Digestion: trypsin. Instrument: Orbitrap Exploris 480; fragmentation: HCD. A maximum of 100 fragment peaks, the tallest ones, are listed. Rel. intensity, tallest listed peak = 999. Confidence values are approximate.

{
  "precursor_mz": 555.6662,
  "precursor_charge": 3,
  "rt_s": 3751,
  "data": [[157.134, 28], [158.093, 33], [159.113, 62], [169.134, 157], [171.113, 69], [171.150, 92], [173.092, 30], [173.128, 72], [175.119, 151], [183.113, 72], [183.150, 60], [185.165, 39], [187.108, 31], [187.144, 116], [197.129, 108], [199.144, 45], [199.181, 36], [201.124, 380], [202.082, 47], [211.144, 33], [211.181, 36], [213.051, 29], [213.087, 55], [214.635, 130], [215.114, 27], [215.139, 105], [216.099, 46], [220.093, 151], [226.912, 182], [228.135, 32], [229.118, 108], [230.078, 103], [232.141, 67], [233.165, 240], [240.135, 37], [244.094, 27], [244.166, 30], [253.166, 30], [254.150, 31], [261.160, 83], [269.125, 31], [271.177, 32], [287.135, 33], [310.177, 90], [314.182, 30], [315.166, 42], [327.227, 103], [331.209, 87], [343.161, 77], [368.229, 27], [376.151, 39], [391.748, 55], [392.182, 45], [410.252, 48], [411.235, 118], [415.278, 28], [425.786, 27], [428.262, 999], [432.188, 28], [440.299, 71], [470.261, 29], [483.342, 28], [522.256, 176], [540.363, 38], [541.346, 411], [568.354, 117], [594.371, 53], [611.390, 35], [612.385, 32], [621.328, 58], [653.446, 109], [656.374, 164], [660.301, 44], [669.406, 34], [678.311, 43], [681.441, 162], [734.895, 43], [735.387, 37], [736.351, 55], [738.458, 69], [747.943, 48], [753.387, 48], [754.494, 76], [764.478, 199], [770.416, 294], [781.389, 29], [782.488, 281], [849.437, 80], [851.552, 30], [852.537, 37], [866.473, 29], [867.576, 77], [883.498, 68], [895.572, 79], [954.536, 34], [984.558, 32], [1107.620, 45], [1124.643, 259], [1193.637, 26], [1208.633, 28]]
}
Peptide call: GILRQITLNDLPVGR
Match probability: 0.50
Competing matches: GILRQITINDLPVGR (0.50)
Leucine and isoleucine cannot be told apart here.
Explained peaks (first sequence): y4 (428.262), y5 (541.346), internal DL-28 (201.124), y7 (770.416), b7 (782.488), b10 (1124.643), b7-18 (764.478), y6 (656.374), b6 (681.441), internal PV-28 (169.134), y1 (175.119), y4^2 (214.635), y4-17 (411.235), b5 (568.354), internal IT-28 (187.144), a6 (653.446), internal PV (197.129), internal DL (229.118), internal IT (215.139), internal ND (230.078), y3 (331.209), b8 (895.572), internal LND (343.161), a8 (867.576), a7 (754.494), b4 (440.299), b2 (171.113), y8 (883.498), y2 (232.141), internal LP-28 (183.150), b7^2 (391.748), y4-18 (410.252), y13^2 (747.943), y7-17 (753.387), internal ND-28 (202.082), b10-17 (1107.620), a5 (540.363), internal LP (211.144), y1-17 (158.093), y5^2 (271.177), internal LN (228.135), internal PVG (254.150), y3-17 (314.182), y8-17 (866.473), y2-17 (215.114)